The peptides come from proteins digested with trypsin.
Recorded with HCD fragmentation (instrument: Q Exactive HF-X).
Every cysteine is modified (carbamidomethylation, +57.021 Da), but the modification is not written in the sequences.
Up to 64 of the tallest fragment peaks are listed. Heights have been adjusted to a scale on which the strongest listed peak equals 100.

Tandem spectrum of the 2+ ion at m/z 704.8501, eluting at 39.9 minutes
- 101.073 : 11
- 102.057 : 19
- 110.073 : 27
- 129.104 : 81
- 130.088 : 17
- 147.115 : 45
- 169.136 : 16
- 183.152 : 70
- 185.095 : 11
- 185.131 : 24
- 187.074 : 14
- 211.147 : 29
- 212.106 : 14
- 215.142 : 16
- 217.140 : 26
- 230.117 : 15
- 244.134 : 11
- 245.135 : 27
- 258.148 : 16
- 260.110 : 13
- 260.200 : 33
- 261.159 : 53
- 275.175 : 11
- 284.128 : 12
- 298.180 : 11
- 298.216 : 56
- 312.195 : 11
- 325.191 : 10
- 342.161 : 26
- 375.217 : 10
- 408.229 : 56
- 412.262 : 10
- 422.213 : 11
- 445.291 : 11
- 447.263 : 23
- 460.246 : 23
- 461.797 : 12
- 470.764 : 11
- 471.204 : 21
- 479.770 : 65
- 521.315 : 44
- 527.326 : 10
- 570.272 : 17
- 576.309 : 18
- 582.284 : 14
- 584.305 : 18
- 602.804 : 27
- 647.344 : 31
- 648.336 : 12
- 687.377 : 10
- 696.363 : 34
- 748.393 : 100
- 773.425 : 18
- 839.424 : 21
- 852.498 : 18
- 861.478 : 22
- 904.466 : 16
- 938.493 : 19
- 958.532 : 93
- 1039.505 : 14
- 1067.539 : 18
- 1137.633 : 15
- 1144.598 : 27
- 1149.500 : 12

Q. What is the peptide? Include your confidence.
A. FGHEVYSDVDLK - 0.99

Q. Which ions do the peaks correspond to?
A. 147.115 is y(1); 260.200 is y(2); 839.424 is y(7); 938.493 is y(8); 1067.539 is y(9); 602.804 is y(10)²⁺; 342.161 is b(3); 471.204 is b(4); 570.272 is b(5); 1149.500 is b(10); 129.104 is y(1)-H2O; 130.088 is y(1)-NH3; 102.057 is immonium E; 110.073 is immonium H

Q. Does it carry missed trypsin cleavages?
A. Missed cleavages: none.

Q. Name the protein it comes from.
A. Putative tRNA (cytidine(34)-2'-O)-methyltransferase (trmL, A0A4R9CJE0, Carnobacterium divergens), residues 82 to 93.

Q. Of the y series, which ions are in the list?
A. y1, y2, y7, y8, y9 and y10.

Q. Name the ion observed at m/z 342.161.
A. m/z 342.161 is identified as b(3), representing the first 3 residues (FGH), charge 1+.